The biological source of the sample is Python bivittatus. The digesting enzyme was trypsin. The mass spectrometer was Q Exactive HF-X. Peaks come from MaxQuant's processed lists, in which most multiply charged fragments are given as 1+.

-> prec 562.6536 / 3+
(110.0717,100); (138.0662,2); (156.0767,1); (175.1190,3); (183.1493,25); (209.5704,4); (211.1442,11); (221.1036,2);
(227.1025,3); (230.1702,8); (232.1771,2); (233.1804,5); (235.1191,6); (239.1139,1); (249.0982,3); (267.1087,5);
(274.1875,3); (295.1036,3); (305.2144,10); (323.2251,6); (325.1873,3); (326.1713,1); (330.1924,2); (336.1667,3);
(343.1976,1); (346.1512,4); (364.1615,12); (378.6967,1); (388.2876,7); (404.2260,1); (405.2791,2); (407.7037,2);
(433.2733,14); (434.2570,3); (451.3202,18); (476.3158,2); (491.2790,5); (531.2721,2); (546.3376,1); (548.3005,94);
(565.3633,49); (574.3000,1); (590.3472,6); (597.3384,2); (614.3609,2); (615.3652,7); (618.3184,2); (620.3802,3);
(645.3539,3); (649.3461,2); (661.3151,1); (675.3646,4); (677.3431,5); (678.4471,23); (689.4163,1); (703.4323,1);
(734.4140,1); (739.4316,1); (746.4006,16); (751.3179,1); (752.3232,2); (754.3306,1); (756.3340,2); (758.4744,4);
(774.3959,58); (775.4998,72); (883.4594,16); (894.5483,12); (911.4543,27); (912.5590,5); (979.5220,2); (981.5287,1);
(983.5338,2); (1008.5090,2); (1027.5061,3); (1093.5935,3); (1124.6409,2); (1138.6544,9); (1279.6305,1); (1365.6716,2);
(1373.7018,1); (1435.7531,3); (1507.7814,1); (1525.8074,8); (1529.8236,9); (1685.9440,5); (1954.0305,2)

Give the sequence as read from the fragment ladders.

Precursor neutral mass is 1684.939 Da (m/z 562.6536, charge state 3+).

Beginning at water plus a proton (19.018), read the y ions from the C-terminus:
y1 451.3202: +432.3024 = K(+304.21)
y2 565.3633: +114.0431 = N
y3 678.4471: +113.0838 = L/I
y4 775.4998: +97.0527 = P
y5 912.5590: +137.0592 = H
y7 1138.6544: +226.0954 = a gap that could be E + P
Between the last y ion and the whole peptide (MH+): 547.29 = a gap that could be D + Q, or E + N, or G + W, after taking off the terminal +304.21

b ions, from the N-terminus, starting at a proton (1.007):
b1 433.2733: +432.2660 = Q with the terminal +304.21
b2 548.3005: +115.0272 = D
b3 645.3539: +97.0534 = P
b4 774.3959: +129.0420 = E
b5 911.4543: +137.0584 = H
b6 1008.5090: +97.0547 = P
From the last b ion to the whole peptide (MH+, less water): 659.43 = a gap, left open

The matching sequence is (tmtpro)-QDPEHPLNK(tmtpro), which has a calculated mass of 1684.939 Da. The masses do not tell L from I, so that choice is not read from the ladders.

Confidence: 99%
Fragment matches:
- 451.3202: y(1) +K(tmtpro)
- 565.3633: y(2) +N
- 678.4471: y(3) +L
- 775.4998: y(4) +P
- 912.5590: y(5) +H
- 1138.6544: y(7) +PE
- 433.2733: b(1) +(tmtpro)-Q
- 548.3005: b(2) +D
- 645.3539: b(3) +P
- 774.3959: b(4) +E
- 911.4543: b(5) +H
- 1008.5090: b(6) +P
- 618.3184: b(8)^2 +LN
- 758.4744: y(4)-17
- 531.2721: b(2)-17
- 405.2791: a(1)
- 746.4006: a(4)
- 883.4594: a(5)
- 1685.9440: p
- 183.1493: internal-PL-28
- 211.1442: internal-PL
- 227.1025: internal-PE
- 235.1191: internal-HP
- 239.1139: internal-EH-28
- 249.0982: internal-EH-18
- 267.1087: internal-EH
- 325.1873: internal-PLN
- 346.1512: internal-PEH-18
- 364.1615: internal-PEH
- 574.3000: internal-PEHPL
- 110.0717: H immonium
- 305.2144: whole tag